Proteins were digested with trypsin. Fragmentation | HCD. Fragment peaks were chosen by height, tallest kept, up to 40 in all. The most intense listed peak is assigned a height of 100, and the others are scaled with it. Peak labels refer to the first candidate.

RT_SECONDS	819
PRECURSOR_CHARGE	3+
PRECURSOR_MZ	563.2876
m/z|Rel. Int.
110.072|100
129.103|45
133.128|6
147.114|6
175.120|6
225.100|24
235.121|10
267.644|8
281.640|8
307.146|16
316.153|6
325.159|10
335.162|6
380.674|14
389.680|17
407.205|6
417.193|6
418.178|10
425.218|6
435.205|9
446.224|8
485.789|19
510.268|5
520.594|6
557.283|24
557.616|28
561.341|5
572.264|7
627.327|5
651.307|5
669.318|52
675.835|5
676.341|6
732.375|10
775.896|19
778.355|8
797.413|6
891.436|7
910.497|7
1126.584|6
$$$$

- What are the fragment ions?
    147.114 y1
  307.146 y2
  435.205 y3
  572.264 y4
  669.318 y5
  335.162 y5 2+
  797.413 y6
  910.497 y7
  1126.584 y9
  675.835 y11 2+
  732.375 y12 2+
  775.896 y13 2+
  225.100 b2
  425.218 b4
  281.640 b5 2+
  325.159 b6 2+
  778.355 b7
  389.680 b7 2+
  891.436 b8
  446.224 b8 2+
  510.268 b9 2+
  627.327 b11 2+
  129.103 y1-H2O
  417.193 y3-H2O
  418.178 y3-NH3
  407.205 b4-H2O
  316.153 b6-H2O 2+
  380.674 b7-H2O 2+
  557.283 parent-H2O 3+
  557.616 parent-NH3 3+
  235.121 internal PH
  110.072 H immonium
  676.341 y11 2+ iso1

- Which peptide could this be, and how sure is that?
  HSISHSELKPHQC(cam)K
Probability correct: 99%
Could also be: none close